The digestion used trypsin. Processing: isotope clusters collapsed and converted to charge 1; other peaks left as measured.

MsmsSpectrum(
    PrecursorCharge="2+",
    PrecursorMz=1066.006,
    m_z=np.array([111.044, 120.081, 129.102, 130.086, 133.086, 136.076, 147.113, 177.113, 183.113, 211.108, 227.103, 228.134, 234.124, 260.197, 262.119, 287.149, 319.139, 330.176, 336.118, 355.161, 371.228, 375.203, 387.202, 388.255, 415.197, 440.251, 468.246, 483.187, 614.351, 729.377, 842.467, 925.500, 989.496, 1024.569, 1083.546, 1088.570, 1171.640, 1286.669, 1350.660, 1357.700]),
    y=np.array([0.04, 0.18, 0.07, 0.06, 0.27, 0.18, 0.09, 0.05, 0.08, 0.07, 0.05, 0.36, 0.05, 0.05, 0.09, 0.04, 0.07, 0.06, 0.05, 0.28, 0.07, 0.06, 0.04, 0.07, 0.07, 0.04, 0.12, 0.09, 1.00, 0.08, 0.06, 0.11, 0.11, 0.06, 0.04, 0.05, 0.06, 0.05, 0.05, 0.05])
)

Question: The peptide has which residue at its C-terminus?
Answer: K (lysine).

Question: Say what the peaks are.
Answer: {"147.113": "y1", "260.197": "y2", "388.255": "y3", "614.351": "y5", "729.377": "y6", "842.467": "y7", "989.496": "y8", "1088.570": "y9", "1350.660": "y11", "228.134": "b2", "375.203": "b3", "129.102": "y1-H2O", "130.086": "y1-NH3", "371.228": "y3-NH3", "925.500": "y8-CH4SO", "1024.569": "y9-CH4SO", "1171.640": "y10-CH4SO", "1286.669": "y11-CH4SO", "1357.700": "y12-CH4SO", "211.108": "b2-NH3", "415.197": "b4-NH3", "227.103": "PE internal", "234.124": "NF-CO internal", "262.119": "NF internal", "319.139": "NFG internal", "336.118": "GYD internal", "355.161": "PEQ internal", "468.246": "PEQI internal", "483.187": "FGYD internal", "120.081": "Imm-F", "136.076": "Imm-Y"}

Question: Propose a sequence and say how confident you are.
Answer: LNFGYDADFVM[Oxidation]LDPEQIK (prob. 99%)

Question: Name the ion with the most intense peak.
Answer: Ion: y5. m/z: 614.351. Corresponds to the last 5 residues (PEQIK), charge 1+.

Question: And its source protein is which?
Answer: N-acetylglucosamine-6-phosphate deacetylase (SFRICE_010783, A0A2H1W6Y2, Spodoptera frugiperda), residues 403 to 420; the same sequence is also encoded elsewhere (other genes: 1).

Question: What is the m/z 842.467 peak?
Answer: Ion y7 is the peak at m/z 842.467: the last 7 residues (LDPEQIK), charge 1+.

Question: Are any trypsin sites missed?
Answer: The peptide contains none.